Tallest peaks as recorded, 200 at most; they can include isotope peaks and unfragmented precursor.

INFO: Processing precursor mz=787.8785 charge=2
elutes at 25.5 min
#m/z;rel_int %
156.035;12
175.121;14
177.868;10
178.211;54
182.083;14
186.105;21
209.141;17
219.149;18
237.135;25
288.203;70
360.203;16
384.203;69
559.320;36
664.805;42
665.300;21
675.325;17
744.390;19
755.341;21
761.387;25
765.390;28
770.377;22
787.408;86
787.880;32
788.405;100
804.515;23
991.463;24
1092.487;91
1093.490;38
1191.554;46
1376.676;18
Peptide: FVHVTDDSN(+0.98)GVDLR
ID confidence: 0.98
Monoisotopic mass: 1573.7373 Da | Share of listed intensity explained: 51% | From protein: Uncharacterized protein (I4F81_005687, A0ACC3BZ39) | Measured neutral mass: 1573.742 Da
Fragment annotation:
y1+	175.121
internal VH-CO	209.141
a2+	219.149
internal VH	237.135
y2+	288.203
b3+	384.203
y5+	559.320
y12++	664.805
y7+	761.387
prec++	787.880
y10+	1092.487
y10+ 13C	1093.490
y11+	1191.554

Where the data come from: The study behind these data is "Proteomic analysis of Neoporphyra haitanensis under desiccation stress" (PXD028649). This one is from Pyropia haitanensis. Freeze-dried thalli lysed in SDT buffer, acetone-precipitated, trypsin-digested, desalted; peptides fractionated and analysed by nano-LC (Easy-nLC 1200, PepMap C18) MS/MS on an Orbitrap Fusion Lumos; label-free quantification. Proteins were subjected to digestion with trypsin. Acquisition: HCD on Orbitrap Fusion Lumos.